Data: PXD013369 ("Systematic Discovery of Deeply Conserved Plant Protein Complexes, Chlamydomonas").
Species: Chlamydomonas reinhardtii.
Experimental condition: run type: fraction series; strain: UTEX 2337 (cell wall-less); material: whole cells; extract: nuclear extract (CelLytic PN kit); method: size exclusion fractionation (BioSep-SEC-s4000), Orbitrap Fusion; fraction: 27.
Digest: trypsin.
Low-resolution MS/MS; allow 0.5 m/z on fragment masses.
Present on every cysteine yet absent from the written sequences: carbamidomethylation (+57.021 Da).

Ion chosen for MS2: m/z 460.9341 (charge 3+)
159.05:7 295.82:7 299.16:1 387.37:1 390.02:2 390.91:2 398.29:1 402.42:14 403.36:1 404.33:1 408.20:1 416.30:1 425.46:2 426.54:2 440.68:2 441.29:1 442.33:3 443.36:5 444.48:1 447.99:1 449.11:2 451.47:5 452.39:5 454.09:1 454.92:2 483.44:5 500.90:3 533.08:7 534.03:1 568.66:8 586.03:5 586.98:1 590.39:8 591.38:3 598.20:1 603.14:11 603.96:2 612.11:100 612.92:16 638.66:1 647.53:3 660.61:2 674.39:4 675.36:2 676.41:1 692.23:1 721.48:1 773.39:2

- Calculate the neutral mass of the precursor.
  Take the m/z, subtract 1.00728, multiply what remains by 3, and you get 1379.780 Da.

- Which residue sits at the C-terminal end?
  The residue is lysine (K).

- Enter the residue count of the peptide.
  The peptide has 13 residues.

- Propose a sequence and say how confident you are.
  SASAVIYVPFAKK [secure, 99%]

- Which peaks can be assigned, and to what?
  b2	159.05
y5^2	295.82
y11-H2O^3	402.42
y8^2	483.44
y9^2	533.08
y10^2	568.66
y5	590.39
y5 13C	591.38
y11-H2O^2	603.14
y11^2	612.11
y12^2	647.53
b7-H2O	674.39
b7-H2O 13C	675.36

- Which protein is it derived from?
  Uncharacterized protein (CHLRE_07g313450v5, A0A2K3DII2), residues 198 to 210.

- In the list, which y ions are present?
  y5, y8, y9, y10, y11 and y12.